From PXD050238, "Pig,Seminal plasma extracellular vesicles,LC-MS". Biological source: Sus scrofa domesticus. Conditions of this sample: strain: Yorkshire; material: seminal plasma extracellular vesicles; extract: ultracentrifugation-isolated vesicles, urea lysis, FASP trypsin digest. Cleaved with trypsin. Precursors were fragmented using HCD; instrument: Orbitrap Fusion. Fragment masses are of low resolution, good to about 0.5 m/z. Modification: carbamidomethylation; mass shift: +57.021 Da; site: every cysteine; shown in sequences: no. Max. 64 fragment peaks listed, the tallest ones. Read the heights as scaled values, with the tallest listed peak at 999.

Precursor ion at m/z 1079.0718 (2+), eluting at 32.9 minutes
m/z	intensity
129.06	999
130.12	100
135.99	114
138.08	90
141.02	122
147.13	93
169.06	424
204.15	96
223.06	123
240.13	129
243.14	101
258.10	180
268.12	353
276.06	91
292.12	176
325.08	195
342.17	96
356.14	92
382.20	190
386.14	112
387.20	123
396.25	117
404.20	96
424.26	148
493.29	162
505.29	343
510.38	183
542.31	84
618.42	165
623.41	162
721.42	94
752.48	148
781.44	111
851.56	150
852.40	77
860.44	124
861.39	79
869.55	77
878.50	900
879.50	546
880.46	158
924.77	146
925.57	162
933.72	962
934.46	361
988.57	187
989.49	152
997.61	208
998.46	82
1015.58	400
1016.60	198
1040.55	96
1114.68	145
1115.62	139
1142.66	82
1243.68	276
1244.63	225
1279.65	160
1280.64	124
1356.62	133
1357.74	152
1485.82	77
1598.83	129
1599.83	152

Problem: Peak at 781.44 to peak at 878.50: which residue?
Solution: The two peaks differ by 97.06; this matches proline (P), residue mass 97.05.

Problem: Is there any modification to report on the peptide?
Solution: The answer is no.

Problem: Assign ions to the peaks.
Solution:
mz,ion
147.13,y1 +K
276.06,y2 +E
404.20,y3 +Q
505.29,y4 +T
618.42,y5 +L
781.44,y6 +Y
878.50,y7 +P
1015.58,y8 +H
1114.68,y9 +V
1243.68,y10 +E
1356.62,y11 +I
1598.83,y13 +NQ
933.72,y16^2 +PAV
292.12,b2 +YK
1142.66,b10
1279.65,b11 +H
129.06,y1-H2O
258.10,y2-H2O
386.14,y3-H2O
387.20,y3-NH3
860.44,y7-H2O
988.57,y17-H2O^2
542.31,b5-NH3
997.61,y17^2 or y8-H2O
879.50,y7 13C
1016.60,y8 13C
1244.63,y10 13C
1280.64,b11 13C
1599.83,y13 13C

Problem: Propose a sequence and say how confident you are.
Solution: YKPAVNQIEVHPYLTQEK, probability 99%

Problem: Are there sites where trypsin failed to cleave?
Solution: No missed sites.

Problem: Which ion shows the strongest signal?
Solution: m/z 129.06 is labelled y1-H2O, which refers to the last residue (K), charge 1+ after loss of water.